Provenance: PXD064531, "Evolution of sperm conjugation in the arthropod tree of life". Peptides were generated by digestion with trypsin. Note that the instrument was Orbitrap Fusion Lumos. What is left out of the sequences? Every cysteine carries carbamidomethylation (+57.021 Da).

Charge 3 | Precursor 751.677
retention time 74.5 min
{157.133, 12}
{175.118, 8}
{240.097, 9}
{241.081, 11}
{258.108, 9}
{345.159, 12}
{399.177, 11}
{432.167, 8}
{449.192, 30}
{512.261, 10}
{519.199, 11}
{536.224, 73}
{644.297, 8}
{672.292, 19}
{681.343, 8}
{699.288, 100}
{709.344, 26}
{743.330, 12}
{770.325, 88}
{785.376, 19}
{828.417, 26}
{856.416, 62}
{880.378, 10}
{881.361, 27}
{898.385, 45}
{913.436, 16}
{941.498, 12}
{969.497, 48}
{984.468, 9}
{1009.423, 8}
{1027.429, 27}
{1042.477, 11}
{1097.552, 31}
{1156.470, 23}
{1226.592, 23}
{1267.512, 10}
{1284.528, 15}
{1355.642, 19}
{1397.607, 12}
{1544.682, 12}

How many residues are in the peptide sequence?
Number of residues: 19.

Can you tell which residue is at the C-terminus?
R = arginine.

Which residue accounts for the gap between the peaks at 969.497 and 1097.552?
Between the peaks lies a gap of 128.055, matching glutamine (Q), for which the residue mass is 128.059.

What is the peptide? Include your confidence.
LACINHFIQEEQAYSGGCR (prob. 99%)

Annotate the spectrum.
175.118 y1 +R
449.192 y4 +GGC
536.224 y5 +S
699.288 y6 +Y
770.325 y7 +A
898.385 y8 +Q
1027.429 y9 +E
1156.470 y10 +E
1284.528 y11 +Q
1397.607 y12 +I
1544.682 y13 +F
345.159 b3 +LAC
709.344 b6 +INH
856.416 b7 +F
969.497 b8 +I
1097.552 b9 +Q
1226.592 b10 +E
1355.642 b11 +E
432.167 y4-NH3
519.199 y5-NH3
880.378 y8-H2O
881.361 y8-NH3
1009.423 y9-H2O
1267.512 y11-NH3
157.133 a2
828.417 a7
941.498 a8
240.097 QE-H2O internal
258.108 QE internal
399.177 NHF internal
512.261 INHF internal